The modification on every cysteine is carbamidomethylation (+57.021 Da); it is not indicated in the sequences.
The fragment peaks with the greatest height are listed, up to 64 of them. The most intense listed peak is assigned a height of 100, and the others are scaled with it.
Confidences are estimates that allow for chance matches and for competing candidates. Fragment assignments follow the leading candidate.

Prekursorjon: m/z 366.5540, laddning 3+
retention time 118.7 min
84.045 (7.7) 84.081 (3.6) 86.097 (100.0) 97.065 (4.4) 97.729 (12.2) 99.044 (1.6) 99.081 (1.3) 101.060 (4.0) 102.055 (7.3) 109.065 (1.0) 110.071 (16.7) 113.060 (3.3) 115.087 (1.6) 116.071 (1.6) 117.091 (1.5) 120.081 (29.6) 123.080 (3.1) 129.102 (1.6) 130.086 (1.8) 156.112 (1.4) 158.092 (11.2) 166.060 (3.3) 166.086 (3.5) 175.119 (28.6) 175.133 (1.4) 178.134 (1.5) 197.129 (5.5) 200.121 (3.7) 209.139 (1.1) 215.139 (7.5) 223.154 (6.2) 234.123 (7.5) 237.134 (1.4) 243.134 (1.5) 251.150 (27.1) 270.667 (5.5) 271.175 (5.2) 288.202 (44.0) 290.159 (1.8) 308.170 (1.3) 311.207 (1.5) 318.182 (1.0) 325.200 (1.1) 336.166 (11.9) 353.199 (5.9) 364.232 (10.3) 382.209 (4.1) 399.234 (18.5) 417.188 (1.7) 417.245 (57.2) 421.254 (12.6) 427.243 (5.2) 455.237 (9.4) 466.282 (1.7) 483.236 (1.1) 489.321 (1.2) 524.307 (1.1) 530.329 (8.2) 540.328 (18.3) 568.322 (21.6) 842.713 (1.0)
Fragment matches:
175.119 → y1
288.202 → y2
417.245 → y3
530.329 → y4
251.150 → b2
364.232 → b3
421.254 → b4
568.322 → b5
158.092 → y1-NH3
271.175 → y2-NH3
399.234 → y3-H2O
200.121 → y3-H2O^2
223.154 → a2
540.328 → a5
215.139 → int IE-CO
243.134 → int IE
308.170 → int HLG
318.182 → int LGF
455.237 → int HLGF
84.045 → Imm-E-H2O
86.097 → Imm-L/I
102.055 → Imm-E
110.071 → Imm-H
120.081 → Imm-F
Candidate peptides:
  LHLGFIEIR, confident, 99%
Modified residues: none
Calculated mass: 1096.6393 Da
Intensity explained: 80%
Bond coverage: 7 of 8
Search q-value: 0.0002
Measured neutral mass: 1096.640 Da

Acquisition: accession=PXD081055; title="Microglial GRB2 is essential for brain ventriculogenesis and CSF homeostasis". Source organism: Mus musculus. Conditions of this sample: material: whole brain; genotype: wild type (Grb2 fl/fl control). Protein cleavage by trypsin. The fragmentation method was HCD, and the measurements were made on Q Exactive Plus.